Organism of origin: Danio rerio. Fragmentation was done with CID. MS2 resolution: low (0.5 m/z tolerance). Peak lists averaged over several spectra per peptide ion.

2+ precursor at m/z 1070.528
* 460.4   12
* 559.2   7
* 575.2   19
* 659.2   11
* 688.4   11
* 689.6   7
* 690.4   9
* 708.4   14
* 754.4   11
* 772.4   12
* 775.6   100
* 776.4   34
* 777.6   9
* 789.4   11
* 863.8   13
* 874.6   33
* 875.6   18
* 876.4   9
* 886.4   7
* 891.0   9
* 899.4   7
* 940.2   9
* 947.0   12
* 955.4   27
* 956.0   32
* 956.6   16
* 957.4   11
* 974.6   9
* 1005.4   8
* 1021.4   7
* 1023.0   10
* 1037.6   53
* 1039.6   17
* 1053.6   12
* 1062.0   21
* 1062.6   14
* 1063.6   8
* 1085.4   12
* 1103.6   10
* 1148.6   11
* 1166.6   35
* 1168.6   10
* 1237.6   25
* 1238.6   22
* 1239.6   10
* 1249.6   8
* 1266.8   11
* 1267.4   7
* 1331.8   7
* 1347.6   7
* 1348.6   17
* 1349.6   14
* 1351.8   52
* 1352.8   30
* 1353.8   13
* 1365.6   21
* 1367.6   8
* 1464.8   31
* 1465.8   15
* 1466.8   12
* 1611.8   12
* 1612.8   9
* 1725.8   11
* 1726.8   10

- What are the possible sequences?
  TELANM[+15.9949]INAEYVSLDELAK
How sure: high

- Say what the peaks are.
  y4 460.4
y5 575.2
b6-NH3 659.2
y6 688.4
b7-NH3 772.4
y7 775.6
y7 13C 776.4
b7 789.4
y15^2 863.8
y8 874.6
y8 13C 875.6
b8-NH3 886.4
y16^2 899.4
b9 974.6
y9 1037.6
b10-H2O 1085.4
b10 1103.6
y10-H2O 1148.6
y10 1166.6
y11 1237.6
y11 13C 1238.6
b11-NH3 1249.6
b11 1266.8
b12-H2O 1347.6
b12-NH3 1348.6
b12-NH3 13C 1349.6
y12 1351.8
y12 13C 1352.8
b12 1365.6
y13 1464.8
y13 13C 1465.8
y14 1611.8
y14 13C 1612.8
y15 1725.8
y15 13C 1726.8